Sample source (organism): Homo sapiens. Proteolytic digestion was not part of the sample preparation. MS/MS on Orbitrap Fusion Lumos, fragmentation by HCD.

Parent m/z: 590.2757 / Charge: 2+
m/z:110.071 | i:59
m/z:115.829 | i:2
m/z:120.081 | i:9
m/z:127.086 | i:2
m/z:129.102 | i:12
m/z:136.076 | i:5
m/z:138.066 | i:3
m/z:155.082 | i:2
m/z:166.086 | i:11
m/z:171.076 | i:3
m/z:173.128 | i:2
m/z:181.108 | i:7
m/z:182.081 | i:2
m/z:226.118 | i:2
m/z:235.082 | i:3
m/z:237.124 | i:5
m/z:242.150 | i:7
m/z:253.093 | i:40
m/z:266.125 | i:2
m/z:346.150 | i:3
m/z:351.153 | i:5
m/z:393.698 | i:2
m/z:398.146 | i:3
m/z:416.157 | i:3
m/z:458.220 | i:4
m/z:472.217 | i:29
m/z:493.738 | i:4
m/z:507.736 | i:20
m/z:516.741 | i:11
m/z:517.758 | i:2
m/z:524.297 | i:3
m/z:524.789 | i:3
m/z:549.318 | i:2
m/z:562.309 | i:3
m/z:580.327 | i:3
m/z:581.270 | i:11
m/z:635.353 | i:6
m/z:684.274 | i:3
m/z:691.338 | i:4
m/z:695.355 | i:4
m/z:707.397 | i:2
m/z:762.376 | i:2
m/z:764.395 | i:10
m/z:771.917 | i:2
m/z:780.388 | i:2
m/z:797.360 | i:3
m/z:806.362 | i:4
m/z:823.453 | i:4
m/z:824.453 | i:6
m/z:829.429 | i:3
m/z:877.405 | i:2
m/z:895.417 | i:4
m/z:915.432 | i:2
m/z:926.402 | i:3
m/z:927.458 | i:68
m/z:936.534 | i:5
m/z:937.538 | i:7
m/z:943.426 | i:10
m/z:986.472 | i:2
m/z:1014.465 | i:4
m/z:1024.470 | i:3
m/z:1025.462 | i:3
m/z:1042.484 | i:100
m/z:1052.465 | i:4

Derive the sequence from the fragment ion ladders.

Taking the precursor at m/z 590.2757 with its charge of 2+, we get a neutral mass of 1178.537 Da.

y ions, from the C-terminus, starting at water plus a proton (19.018):
y1 166.086: +147.068 = F
y2 237.124: +71.038 = A
y? 635.353: +398.229 = a gap (residues unknown)
y? 764.395: +129.042 = E
y? 927.458: +163.063 = Y
y? 1042.484: +115.026 = D
Difference between MH+ and the last y ion: 137.06 = H

b series | from N-terminus | start H+ (1.007):
b2 253.093: +252.086 = a gap that fits D + H (order open)
b3 416.157: +163.064 = Y
b? 943.426: +527.269 = a gap (residues unknown)
b? 1014.465: +71.039 = A
Delta (MH+ - H2O - last b): 147.07 = F

Sequence with mass gaps: HDYE[gap 398.229]AF.

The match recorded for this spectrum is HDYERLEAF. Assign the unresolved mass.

The gap of 398.229 is RLE, calculated 398.228.
Whole peptide: calculated 1178.536 Da, measured 1178.537.

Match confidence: almost certain
What each peak is: 110.071 (imm. H), 120.081 (imm. F), 136.076 (imm. Y), 166.086 (y1), 235.082 (b2-H2O), 237.124 (y2), 253.093 (b2), 351.153 (b5++), 398.146 (b3-H2O), 416.157 (b3), 472.217 (b7++), 507.736 (b8++), 581.270 (parent-H2O++), 635.353 (y5), 684.274 (b5-NH3), 764.395 (y6), 797.360 (b6-NH3), 915.432 (a7), 926.402 (b7-NH3), 927.458 (y7), 943.426 (b7), 986.472 (a8), 1014.465 (b8), 1024.470 (y8-H2O), 1025.462 (y8-NH3), 1042.484 (y8)